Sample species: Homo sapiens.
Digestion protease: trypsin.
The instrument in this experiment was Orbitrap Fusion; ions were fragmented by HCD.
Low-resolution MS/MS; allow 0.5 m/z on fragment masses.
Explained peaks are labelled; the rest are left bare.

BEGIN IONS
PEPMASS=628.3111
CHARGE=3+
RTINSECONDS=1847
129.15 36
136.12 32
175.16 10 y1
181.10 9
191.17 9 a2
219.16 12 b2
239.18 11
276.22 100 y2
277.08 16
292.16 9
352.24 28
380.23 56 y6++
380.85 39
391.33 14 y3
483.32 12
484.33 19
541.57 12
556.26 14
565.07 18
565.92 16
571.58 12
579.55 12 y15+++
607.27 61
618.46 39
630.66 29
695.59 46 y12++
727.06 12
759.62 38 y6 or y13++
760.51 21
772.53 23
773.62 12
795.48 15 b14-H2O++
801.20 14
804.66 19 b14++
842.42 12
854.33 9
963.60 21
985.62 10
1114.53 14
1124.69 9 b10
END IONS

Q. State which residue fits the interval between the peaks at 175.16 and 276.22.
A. Spacing 101.06 -> threonine (T), residue mass 101.05.

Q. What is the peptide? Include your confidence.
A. FAM[Oxidation]KEMGTPDVRIDTR (prob. 90%); or FAMKEM[Oxidation]GTPDVRIDTR (prob. 5%)

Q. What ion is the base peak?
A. m/z 276.22 is due to y2, that is, the last 2 residues (TR), charge 1+.